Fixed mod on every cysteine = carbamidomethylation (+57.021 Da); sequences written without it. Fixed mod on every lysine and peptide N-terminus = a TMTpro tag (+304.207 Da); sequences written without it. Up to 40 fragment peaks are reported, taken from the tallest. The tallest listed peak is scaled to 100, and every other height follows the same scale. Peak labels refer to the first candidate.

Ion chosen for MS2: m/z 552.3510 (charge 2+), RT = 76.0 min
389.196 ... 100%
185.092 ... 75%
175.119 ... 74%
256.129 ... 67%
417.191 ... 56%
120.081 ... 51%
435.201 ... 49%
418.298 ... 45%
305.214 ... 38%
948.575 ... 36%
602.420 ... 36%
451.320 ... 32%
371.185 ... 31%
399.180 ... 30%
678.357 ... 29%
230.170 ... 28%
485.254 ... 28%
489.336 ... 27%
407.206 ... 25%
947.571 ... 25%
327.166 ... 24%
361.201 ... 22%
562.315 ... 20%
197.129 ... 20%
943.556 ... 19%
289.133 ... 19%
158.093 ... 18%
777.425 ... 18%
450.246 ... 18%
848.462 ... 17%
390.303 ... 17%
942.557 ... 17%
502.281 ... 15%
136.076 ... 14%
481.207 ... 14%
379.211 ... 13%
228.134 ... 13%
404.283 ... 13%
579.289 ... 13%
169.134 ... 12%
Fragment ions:
| m/z | ion |
|---|---|
| 175.119 | y1 +R |
| 502.281 | y4 +PVM |
| 418.298 | b1 +L |
| 489.336 | b2 +A |
| 602.420 | b3 +L |
| 158.093 | y1-NH3 |
| 289.133 | y2-NH3 |
| 485.254 | y4-NH3 |
| 390.303 | a1 |
| 305.214 | cleaved tag |
Leading candidate: LALPVMR - 95%
Matched intensity: 26% | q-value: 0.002 | Organism: Rattus norvegicus | Measured neutral mass: 1102.687 Da

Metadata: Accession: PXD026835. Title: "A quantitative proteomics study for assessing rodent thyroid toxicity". Derived from Rattus norvegicus. Male Wistar rats were fed the direct thyroid toxicant propylthiouracil or the indirect toxicant phenytoin at two doses for 2 or 4 weeks, or 4 weeks plus 2 weeks recovery, with vehicle-diet controls, to study thyroid toxicity by multi-omics. Liver and thyroid proteomes were measured in TMTpro 16-plex mixes, each combining treatment groups, controls and a pooled reference. The runs here are the two fractions of one liver TMT mix. Conditions of this sample: strain: Wistar (RjHan:WI), male; material: liver; fraction: 2. The proteins had been digested by trypsin. The fragmentation method was HCD, and the measurements were made on Q Exactive HF.